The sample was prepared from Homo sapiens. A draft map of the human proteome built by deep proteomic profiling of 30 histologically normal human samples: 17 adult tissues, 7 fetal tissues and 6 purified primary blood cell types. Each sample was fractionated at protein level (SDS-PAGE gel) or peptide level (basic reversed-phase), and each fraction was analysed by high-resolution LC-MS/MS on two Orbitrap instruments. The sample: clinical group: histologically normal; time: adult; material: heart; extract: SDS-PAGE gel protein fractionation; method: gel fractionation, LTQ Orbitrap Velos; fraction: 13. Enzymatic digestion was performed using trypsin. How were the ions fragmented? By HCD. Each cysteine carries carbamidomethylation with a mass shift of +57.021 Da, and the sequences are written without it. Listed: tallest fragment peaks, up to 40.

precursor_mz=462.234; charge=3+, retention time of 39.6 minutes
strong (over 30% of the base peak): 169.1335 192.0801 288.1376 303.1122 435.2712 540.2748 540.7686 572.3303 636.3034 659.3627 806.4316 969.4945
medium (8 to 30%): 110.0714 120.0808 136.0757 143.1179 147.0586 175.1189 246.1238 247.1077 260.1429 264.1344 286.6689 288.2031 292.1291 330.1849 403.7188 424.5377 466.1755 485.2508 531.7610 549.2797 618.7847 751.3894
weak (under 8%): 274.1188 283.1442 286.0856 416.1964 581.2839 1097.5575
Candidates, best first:
1) (carb)-IMQYFSHFIR (confident, 99%)
Modified residues: carbamylation on the N-terminus | Elemental formula: C65H93N17O15S | Backbone bonds with an ion: 8 of 9 | Precursor neutral mass: 1383.680 Da
Fragment ions:
540.77	y8-17^2
540.27	y8-18^2
806.43	y6
969.49	y7
659.36	y5
435.27	y3
288.14	b2
572.33	y4
120.08	immonium F
175.12	y1
485.25	y7^2
286.67	y4^2
264.13	int. QY-28
549.28	y8^2
330.18	y5^2
403.72	y6^2
288.20	y2
110.07	immonium H
136.08	immonium Y
260.14	a2
292.13	int. QY
1097.56	y8
416.20	b3